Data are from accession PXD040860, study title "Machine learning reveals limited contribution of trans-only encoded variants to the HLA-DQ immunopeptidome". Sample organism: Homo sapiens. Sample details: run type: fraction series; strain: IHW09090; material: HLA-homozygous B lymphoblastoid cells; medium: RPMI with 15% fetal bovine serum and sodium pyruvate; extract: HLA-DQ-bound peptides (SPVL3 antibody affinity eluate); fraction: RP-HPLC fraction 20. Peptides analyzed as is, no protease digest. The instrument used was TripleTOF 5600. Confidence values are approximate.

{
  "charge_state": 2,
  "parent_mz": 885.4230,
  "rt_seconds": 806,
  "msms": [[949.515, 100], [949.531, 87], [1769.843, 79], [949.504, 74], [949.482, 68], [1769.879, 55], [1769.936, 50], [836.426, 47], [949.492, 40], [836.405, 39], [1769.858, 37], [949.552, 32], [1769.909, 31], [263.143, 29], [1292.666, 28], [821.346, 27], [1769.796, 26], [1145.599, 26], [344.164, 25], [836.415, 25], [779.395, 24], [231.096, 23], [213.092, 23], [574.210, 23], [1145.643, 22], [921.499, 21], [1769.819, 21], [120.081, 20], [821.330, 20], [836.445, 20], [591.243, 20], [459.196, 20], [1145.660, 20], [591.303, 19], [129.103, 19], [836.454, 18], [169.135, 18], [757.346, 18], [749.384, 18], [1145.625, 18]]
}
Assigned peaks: 821.330 = y7, 779.395 = b7, 836.426 = b8 +G, 949.515 = b9 +L, 1145.625 = b11 +PV, 1292.666 = b12 +M[+15.9949], 231.096 = y2-NH3, 1769.843 = precursor
Proposed peptide: VTIQEAHGLPVM[+15.9949]DDQT
Assignment confidence: 0.90
Elemental formula: C74H120N20O28S
Mass error: +0.7 ppm
Backbone bonds with an ion: 5 of 15
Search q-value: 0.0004
Protein's organism: Homo sapiens
Precursor neutral mass: 1768.831 Da
Residues whose order the peaks leave open: V1-H7, P10-V11, D13-T16